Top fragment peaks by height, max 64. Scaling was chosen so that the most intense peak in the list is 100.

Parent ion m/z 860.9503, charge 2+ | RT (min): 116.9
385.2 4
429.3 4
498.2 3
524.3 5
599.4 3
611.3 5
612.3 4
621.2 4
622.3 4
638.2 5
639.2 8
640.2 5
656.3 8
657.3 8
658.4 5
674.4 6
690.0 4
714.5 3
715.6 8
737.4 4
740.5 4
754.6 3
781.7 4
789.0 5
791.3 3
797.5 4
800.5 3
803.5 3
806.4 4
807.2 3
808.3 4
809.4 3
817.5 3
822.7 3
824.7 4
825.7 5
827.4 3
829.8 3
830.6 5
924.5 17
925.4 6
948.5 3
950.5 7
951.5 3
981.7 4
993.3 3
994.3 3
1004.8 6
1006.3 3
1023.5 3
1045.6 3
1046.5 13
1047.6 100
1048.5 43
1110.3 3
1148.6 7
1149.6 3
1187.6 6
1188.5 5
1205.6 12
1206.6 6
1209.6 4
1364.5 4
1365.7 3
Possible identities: {"SWNQGTPPLELLAER[+10.0083]": 0.99}
Modified residues: a heavy SILAC label on R15 | Theoretical neutral mass: 1719.8820 Da | Share of listed intensity explained: 50% | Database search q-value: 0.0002 | Protein: [F-actin]-monooxygenase MICAL2 (MICAL2, O94851) | Residues: 427-441 | Species: Homo sapiens | Order not shown by the fragments: S1-Q4, P8-L9, A13-R15
Fragment annotation:
385.2 4 y3
429.3 4 unknown
498.2 3 unknown
524.3 5 y9²⁺
599.4 3 unknown
611.3 5 y5
612.3 4 unknown
621.2 4 unknown
622.3 4 unknown
638.2 5 unknown
639.2 8 unknown
640.2 5 unknown
656.3 8 b6-H2O
657.3 8 unknown
658.4 5 unknown
674.4 6 b6
690.0 4 unknown
714.5 3 unknown
715.6 8 y13-H2O²⁺
737.4 4 unknown
740.5 4 y6
754.6 3 unknown
781.7 4 unknown
789.0 5 unknown
791.3 3 unknown
797.5 4 unknown
800.5 3 unknown
803.5 3 unknown
806.4 4 unknown
807.2 3 unknown
808.3 4 unknown
809.4 3 unknown
817.5 3 unknown
822.7 3 unknown
824.7 4 unknown
825.7 5 unknown
827.4 3 unknown
829.8 3 unknown
830.6 5 unknown
924.5 17 unknown
925.4 6 unknown
948.5 3 unknown
950.5 7 y8
951.5 3 y8 iso1
981.7 4 unknown
993.3 3 unknown
994.3 3 unknown
1004.8 6 unknown
1006.3 3 unknown
1023.5 3 unknown
1045.6 3 unknown
1046.5 13 unknown
1047.6 100 y9
1048.5 43 y9 iso1
1110.3 3 unknown
1148.6 7 y10
1149.6 3 y10 iso1
1187.6 6 y11-H2O
1188.5 5 unknown
1205.6 12 y11
1206.6 6 unknown
1209.6 4 unknown
1364.5 4 unknown
1365.7 3 unknown

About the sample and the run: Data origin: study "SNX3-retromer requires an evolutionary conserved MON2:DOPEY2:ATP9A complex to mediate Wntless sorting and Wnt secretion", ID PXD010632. This sample is of Homo sapiens origin. The study identifies interaction partners of the retromer-associated sorting nexin SNX3 in human cells to understand how SNX3-retromer sorts the Wnt chaperone Wntless. GFP, GFP-SNX3 and GFP-SNX12 expressing RPE-1 cells were SILAC-labelled, immunoisolated with GFP traps, pooled and analysed together in one multiplexed LC-MS/MS dataset. Experimental condition: strain: RPE-1; material: cell lysate; extract: GFP nanotrap immunoprecipitation; silac channels: GFP (light), GFP-SNX3 (medium), GFP-SNX12 (heavy). For digestion, trypsin was used. Acquisition details: instrument LTQ Orbitrap Velos, fragmentation CID. Fragments were measured at unit resolution, so match them within 0.5 m/z.